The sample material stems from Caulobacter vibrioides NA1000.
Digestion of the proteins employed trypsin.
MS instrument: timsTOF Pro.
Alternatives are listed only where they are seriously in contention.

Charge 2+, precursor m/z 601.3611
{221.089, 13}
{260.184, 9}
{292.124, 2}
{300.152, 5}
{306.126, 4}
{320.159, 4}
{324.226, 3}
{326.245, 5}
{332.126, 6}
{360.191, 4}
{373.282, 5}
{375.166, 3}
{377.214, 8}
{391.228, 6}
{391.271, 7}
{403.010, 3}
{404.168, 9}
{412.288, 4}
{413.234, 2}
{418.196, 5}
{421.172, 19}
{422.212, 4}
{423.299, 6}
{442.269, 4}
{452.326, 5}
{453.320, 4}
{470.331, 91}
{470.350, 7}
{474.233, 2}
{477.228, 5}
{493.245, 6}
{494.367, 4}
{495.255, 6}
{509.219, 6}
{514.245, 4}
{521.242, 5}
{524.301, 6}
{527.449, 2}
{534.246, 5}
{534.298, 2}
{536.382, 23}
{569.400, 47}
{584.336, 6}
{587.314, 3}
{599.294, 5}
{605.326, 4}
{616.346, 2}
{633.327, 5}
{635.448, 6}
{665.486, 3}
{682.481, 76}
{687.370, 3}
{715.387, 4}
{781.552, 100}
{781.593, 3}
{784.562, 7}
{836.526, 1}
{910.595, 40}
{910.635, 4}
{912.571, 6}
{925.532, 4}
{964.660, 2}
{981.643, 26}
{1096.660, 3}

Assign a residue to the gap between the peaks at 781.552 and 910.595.
Here the gap is 129.043, a match for glutamate (E) with its residue mass of 129.043.

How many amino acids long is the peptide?
It contains 11 residues.

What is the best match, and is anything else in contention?
GYAEVLVPLLK 99%

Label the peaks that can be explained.
mz,ion
221.089,b2
292.124,b3
300.152,int(AEV)
324.226,int(PLL)
373.282,y3
421.172,b4
470.331,y4
569.400,y5
605.326,a6
633.327,b6
682.481,y6
781.552,y7
910.595,y8
981.643,y9

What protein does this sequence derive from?
TonB-dependent receptor (CCNA_02910, A0A0H3CBS1), residues 589 to 599.

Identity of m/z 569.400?
Peak at m/z 569.400, assigned y5: the last 5 residues (VPLLK), charge 1+.